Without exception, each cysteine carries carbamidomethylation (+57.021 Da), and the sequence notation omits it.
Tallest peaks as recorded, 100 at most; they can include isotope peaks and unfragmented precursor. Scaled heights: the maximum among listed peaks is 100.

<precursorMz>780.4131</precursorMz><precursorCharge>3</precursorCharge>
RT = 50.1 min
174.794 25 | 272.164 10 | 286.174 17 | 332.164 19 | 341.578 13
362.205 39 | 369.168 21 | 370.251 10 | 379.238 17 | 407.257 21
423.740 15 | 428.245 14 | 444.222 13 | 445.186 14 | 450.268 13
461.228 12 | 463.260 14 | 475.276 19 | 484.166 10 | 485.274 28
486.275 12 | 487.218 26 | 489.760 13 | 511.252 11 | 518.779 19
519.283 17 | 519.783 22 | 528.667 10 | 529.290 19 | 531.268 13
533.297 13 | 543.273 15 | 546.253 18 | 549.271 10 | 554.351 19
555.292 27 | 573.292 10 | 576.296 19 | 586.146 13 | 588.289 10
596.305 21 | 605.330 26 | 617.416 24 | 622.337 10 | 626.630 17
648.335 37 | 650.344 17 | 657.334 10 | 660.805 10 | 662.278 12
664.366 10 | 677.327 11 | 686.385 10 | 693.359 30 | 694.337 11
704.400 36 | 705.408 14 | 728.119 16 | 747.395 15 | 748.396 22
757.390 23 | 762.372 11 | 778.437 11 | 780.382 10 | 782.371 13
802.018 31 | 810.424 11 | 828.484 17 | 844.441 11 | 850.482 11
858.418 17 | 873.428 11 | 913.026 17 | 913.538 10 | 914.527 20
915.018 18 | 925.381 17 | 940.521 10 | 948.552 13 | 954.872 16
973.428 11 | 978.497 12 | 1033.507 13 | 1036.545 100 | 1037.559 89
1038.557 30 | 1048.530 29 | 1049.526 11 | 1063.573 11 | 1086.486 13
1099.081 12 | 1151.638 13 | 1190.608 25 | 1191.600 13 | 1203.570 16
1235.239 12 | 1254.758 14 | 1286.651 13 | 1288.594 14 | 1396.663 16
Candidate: [Carbamyl]-VKDVYVVTDQIPVFVTMSQK
Chance of being right: 35%
Competing matches: nothing close
Neutral mass: 2338.217 Da
Peak labels: 332.164 VTM internal, 362.205 y3, 423.740 b7++, 485.274 b4, 486.275 b4 13C, 518.779 y9++, 519.283 y9++ 13C, 519.783 y9++ 13C2, 648.335 b5, 693.359 y6, 747.395 b6, 1036.545 y9, 1099.081 y19++, 1190.608 b10, 1286.651 b11-NH3

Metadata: Species of origin: Ovis aries. Digestion: trypsin. Measured on timsTOF Pro.